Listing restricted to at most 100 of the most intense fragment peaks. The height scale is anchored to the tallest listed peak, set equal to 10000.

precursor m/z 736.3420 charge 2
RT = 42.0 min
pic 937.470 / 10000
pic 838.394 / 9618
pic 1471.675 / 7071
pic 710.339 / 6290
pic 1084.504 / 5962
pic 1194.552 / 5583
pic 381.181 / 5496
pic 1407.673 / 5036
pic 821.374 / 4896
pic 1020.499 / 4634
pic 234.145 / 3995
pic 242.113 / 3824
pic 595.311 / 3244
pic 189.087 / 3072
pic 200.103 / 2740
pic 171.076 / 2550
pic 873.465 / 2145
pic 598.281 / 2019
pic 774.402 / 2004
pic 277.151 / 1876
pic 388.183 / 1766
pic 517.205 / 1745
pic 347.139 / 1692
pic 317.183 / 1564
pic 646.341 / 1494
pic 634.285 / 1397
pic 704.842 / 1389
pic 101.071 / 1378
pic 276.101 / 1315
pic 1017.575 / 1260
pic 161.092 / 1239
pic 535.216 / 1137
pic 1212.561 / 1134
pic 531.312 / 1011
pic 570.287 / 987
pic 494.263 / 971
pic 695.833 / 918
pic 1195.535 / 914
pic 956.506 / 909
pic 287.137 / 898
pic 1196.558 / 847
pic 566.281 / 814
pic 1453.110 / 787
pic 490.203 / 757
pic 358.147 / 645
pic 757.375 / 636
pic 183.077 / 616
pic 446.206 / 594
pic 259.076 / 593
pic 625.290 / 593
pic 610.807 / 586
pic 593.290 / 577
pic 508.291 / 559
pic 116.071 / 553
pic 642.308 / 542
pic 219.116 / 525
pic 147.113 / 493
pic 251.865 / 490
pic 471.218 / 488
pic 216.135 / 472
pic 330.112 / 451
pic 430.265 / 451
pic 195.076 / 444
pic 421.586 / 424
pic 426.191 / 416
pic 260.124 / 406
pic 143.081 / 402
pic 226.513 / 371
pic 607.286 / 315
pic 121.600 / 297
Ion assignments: 147.113 y1 +K, 234.145 y2 +S, 381.181 y3 +M(+15.99), 494.263 y4 +I, 595.311 y5 +T, 710.339 y6 +D, 838.394 y7 +Q, 937.470 y8 +V, 1084.504 y9 +M(+15.99), 1212.561 y10 +Q, 642.308 y11²⁺ +A, 189.087 b2 +TS, 260.124 b3 +A, 388.183 b4 +Q, 535.216 b5 +M(+15.99), 634.285 b6 +V, 216.135 y2-H2O, 317.183 y3-CH4SO, 430.265 y4-CH4SO, 531.312 y5-CH4SO, 646.341 y6-CH4SO, 774.402 y7-CH4SO, 821.374 y7-NH3, 873.465 y8-CH4SO, 1020.499 y9-CH4SO, 1194.552 y10-H2O, 1195.535 y10-NH3, 171.076 b2-H2O, 242.113 b3-H2O, 471.218 b5-CH4SO, 517.205 b5-H2O, 570.287 b6-CH4SO, 161.092 a2, 1471.675 prec, 200.103 int(AQ), 276.101 int(QM(+15.99)), 287.137 int(SAQ), 347.139 int(AQM(+15.99)), 446.206 int(AQM(+15.99)V), 101.071 immonium Q
Putative peptide: TSAQM(+15.99)VQDTIM(+15.99)SK
P(correct): 99%
Modified residues: oxidation on M5 and oxidation on M11
Chemical formula: C58H102N16O24S2
Precursor error: +0.0 ppm
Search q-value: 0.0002
Protein's organism: Drosophila melanogaster
Residues the ladder does not order: T1-S2

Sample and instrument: Species of origin: Drosophila melanogaster. Protease: trypsin. MS instrument: Q Exactive.